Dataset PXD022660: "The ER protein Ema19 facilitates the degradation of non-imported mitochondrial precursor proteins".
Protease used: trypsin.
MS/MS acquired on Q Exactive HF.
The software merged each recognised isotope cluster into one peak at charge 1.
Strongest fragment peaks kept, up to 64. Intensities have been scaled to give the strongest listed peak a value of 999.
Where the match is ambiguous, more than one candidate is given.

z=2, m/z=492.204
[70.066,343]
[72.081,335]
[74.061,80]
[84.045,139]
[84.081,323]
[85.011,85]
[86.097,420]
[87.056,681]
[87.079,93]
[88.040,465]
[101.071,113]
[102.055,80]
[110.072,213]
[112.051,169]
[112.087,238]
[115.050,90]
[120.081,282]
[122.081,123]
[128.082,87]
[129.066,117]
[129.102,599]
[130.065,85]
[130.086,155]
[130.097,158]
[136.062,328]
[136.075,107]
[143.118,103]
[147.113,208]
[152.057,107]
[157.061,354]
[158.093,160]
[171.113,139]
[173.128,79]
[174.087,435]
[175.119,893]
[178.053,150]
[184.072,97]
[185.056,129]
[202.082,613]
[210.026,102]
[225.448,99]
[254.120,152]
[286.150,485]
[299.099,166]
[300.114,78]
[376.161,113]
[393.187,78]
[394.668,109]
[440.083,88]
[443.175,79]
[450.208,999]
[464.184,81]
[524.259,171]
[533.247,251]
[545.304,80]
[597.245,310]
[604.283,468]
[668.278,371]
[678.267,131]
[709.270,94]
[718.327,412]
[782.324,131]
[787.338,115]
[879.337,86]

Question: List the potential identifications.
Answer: {"NSNAM(+15.99)GW(+31.99)R": "highly likely"}

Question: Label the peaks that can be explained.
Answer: 87.06: a(1), 112.09: imm(R-17), 158.09: y(1)-17, 174.09: a(2), 175.12: y(1), 184.07: b(2)-18, 185.06: b(2)-17, 202.08: b(2), 299.10: b(3)-17, 376.16: y(2)-17, 393.19: y(2), 450.21: y(3), 533.25: y(4)-64, 597.25: y(4), 604.28: y(5)-64, 668.28: y(5), 718.33: y(6)-64, 782.32: y(6)

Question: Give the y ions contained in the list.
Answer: y1, y2, y3, y4, y5 and y6.

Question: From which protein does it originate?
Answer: Long-chain-fatty-acid--CoA ligase 1 (FAA1, P30624, Saccharomyces cerevisiae), residues 55 to 62.

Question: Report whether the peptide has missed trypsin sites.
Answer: There are none.